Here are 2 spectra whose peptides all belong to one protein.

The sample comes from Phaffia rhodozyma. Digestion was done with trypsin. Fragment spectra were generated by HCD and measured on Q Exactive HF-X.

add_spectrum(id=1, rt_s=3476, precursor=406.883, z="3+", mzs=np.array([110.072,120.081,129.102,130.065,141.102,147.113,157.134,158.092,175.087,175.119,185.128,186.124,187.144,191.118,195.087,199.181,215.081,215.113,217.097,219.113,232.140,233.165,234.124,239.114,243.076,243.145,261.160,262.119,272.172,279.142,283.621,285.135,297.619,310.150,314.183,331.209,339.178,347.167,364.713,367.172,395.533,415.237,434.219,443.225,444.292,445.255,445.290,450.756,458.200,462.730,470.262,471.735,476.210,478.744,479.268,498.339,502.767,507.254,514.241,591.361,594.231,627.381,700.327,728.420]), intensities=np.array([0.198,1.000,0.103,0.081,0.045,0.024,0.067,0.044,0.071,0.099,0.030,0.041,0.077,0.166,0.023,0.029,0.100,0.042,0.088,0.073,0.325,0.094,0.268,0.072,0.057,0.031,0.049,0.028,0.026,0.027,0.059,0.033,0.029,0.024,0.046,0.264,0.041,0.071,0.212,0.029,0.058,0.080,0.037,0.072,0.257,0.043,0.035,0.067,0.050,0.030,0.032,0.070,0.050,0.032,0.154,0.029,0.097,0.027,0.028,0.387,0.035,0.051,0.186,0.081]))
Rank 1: NFGATHFIVGR - near certain
Annotated peaks: 120.08 (imm. F), 591.36 (y(5)), 232.14 (y(2)), 234.12 (a(2)), 331.21 (y(3)), 444.29 (y(4)), 364.71 (y(6)^2), 110.07 (imm. H), 479.27 (y(9)^2), 175.12 (y(1)), 233.17 (internal FI-28), 728.42 (y(6)), 415.24 (y(7)^2), 239.11 (internal TH), 450.76 (y(8)^2), 261.16 (internal FI), 314.18 (y(3)-17), 158.09 (y(1)-17), 215.11 (y(2)-17), 285.14 (internal HF), 470.26 (y(9)-18^2), 367.17 (internal GATH), 262.12 (b(2)), 310.15 (internal ATH)

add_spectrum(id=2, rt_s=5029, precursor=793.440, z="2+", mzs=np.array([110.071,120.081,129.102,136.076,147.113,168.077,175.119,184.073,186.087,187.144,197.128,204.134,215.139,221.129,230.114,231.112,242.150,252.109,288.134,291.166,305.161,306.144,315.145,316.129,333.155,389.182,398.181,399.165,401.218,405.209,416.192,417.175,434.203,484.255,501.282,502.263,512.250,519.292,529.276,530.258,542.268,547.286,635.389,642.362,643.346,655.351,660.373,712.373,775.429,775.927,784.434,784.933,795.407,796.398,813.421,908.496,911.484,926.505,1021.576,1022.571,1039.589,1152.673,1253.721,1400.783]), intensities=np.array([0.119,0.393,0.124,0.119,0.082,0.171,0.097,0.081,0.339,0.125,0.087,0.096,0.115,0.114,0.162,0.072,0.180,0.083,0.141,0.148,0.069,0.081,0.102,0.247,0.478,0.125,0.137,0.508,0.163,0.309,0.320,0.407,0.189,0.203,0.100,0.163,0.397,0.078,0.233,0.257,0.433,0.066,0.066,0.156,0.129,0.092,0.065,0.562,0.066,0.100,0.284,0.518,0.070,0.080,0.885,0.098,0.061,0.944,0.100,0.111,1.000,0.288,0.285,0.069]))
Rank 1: QGFTILLTGLHNSGK - near certain
Annotated peaks: 1039.59 (y(10)), 926.51 (y(9)), 813.42 (y(8)), 712.37 (y(7)), 784.93 (prec-18^2 iso1), 333.16 (b(3)), 542.27 (y(5)), 417.18 (b(4)-17), 120.08 (imm. F), 186.09 (b(2)), 416.19 (b(4)-18), 405.21 (y(4)), 1152.67 (y(11)), 1253.72 (y(12)), 784.43 (prec-18^2), 530.26 (b(5)-17), 316.13 (b(3)-17), 529.28 (b(5)-18), 434.20 (b(4)), 168.08 (b(2)-18), 642.36 (b(6)-18), 291.17 (y(3)), 288.13 (internal GFT-18), 643.35 (b(6)-17), 187.14 (internal TI-28), 129.10 (y(1)-18), 110.07 (imm. H), 215.14 (internal TI), 1022.57 (y(10)-17), 315.15 (b(3)-18), 1021.58 (y(10)-18), 908.50 (y(9)-18), 204.13 (y(2)), 655.35 (y(6)), 197.13 (internal TI-18), 252.11 (internal HN), 147.11 (y(1)), 306.14 (internal GFT), 796.40 (y(8)-17), 519.29 (a(5)), 795.41 (y(8)-18), 1400.78 (y(13)), 305.16 (a(3)), 547.29 (b(5)), 660.37 (b(6))

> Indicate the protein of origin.
Sulfate adenylyltransferase (MET3, A0A0F7SWR0).

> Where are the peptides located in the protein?
NFGATHFIVGR (283-293), QGFTILLTGLHNSGK (396-410).

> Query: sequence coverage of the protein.
A total of 26 of 578 residues (4%).